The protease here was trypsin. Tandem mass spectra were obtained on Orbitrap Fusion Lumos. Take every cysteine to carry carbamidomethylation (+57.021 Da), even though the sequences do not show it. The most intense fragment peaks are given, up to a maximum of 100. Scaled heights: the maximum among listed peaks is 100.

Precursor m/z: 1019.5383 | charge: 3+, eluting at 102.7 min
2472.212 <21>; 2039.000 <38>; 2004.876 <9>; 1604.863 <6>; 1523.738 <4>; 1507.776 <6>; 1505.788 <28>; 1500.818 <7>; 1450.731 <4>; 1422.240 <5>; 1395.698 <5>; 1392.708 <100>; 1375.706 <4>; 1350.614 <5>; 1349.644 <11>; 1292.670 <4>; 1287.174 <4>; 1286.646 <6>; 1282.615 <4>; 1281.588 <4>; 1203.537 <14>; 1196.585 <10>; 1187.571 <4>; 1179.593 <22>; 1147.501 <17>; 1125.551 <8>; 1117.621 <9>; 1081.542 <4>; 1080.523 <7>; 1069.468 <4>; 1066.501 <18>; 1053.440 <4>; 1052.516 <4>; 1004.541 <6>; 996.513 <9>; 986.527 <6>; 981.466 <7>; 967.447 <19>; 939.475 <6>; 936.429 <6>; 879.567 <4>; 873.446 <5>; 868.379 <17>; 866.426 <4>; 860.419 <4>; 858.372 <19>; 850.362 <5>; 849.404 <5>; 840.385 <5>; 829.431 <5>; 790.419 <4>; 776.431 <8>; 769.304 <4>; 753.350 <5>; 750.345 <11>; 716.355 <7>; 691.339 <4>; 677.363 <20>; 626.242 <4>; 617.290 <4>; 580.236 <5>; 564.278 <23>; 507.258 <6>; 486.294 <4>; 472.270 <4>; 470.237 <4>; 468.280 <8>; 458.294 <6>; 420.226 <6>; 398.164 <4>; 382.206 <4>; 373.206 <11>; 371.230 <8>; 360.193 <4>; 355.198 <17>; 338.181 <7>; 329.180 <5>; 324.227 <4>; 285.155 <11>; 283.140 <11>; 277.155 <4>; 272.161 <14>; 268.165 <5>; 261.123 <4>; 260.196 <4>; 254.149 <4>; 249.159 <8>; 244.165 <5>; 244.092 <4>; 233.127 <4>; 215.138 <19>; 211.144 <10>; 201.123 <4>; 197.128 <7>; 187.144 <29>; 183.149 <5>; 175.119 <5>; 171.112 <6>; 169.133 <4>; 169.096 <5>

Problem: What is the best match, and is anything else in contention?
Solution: TLTGIVVDSGDGVTHVIPVAEGYVIGSCIK - 0.95

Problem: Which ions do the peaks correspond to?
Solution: y2 = 260.196; y3 = 420.226; y4 = 507.258; y5 = 564.278; y6 = 677.363; y7 = 776.431; y9 = 996.513; y10 = 1125.551; y11 = 1196.585; y13 = 1392.708; y14 = 1505.788; y15 = 1604.863; y24 = 2472.212; b2 = 215.138; b4 = 373.206; b5 = 486.294; b2-H2O = 197.128; b4-H2O = 355.198; b5-H2O = 468.280; a2 = 187.144; a5 = 458.294; int(GI) = 171.112; int(IP-CO) = 183.149; int(VT) = 201.123; int(IP) = 211.144; int(LTG-H2O) = 254.149; int(PVA) = 268.165; int(LTG) = 272.161; int(VTH) = 338.181; int(TGIV) = 371.230; int(PVAEGY) = 617.290

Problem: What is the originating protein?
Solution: Actin-related protein 3 (g.34580, A0A1B6ERX1, Cuerna arida), residues 163 to 192.

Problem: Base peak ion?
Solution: The annotation at m/z 1392.708 is y13, which stands for the last 13 residues (PVAEGYVIGSCIK), charge 1+.

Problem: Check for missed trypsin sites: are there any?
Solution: Count: 0.

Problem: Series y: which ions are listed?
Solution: y2, y3, y4, y5, y6, y7, y9, y10, y11, y13, y14, y15 and y24.